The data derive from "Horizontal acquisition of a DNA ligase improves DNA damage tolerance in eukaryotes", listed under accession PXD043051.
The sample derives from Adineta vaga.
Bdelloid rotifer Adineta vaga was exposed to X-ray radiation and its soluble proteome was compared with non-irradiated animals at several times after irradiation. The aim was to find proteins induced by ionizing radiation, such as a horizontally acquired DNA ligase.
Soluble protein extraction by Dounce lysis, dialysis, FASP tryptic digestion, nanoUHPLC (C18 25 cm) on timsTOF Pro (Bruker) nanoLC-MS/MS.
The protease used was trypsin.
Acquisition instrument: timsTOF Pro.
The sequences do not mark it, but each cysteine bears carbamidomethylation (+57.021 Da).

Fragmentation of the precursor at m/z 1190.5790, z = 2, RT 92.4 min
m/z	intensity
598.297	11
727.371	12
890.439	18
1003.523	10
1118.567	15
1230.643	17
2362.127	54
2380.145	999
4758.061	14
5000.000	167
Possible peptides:
* FGEFYTEYLLNLYNTHIDK [uncertain]
Identified fragments:
* 727.371 = y6
* 890.439 = y7
* 1003.523 = y8
* 1230.643 = y10
* 2380.145 = parent